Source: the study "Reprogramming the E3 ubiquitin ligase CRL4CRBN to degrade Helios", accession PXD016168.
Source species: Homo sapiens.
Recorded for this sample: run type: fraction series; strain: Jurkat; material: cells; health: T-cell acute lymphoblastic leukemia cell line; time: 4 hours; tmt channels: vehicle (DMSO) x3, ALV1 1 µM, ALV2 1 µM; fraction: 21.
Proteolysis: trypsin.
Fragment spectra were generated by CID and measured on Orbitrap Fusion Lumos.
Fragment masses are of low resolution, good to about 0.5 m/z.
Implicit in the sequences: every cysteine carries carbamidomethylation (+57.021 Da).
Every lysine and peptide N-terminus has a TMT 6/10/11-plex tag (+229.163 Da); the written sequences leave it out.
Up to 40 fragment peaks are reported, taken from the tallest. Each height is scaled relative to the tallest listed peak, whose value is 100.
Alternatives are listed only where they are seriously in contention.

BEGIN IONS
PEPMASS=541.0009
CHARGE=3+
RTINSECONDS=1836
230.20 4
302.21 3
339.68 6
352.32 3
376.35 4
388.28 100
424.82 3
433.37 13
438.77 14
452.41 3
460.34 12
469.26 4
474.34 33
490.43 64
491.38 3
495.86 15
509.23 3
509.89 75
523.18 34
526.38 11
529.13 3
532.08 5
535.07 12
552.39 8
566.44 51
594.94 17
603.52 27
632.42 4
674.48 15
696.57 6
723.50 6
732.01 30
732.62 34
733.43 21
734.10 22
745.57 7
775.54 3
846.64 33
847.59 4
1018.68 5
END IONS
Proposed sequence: TKSENINK
Confidence in the match: 98%
Also possible: -
Calculated monoisotopic mass: 1619.9815 Da | Mass error: -0.4 ppm | Explained intensity: 53% | Protein match: Dynein axonemal heavy chain 17 (DNAH17, Q9UFH2) | Location: 82-89 | Species: Homo sapiens | Precursor neutral mass: 1619.981 Da
Labelled peaks: 376.35 (y1), 490.43 (y2), 603.52 (y3), 302.21 (y3 2+), 846.64 (y5), 775.54 (b3), 388.28 (b3 2+), 1018.68 (b5), 509.89 (b5 2+), 566.44 (b6 2+), 535.07 (p-H2O 3+), 491.38 (y2 isotope), 847.59 (y5 isotope)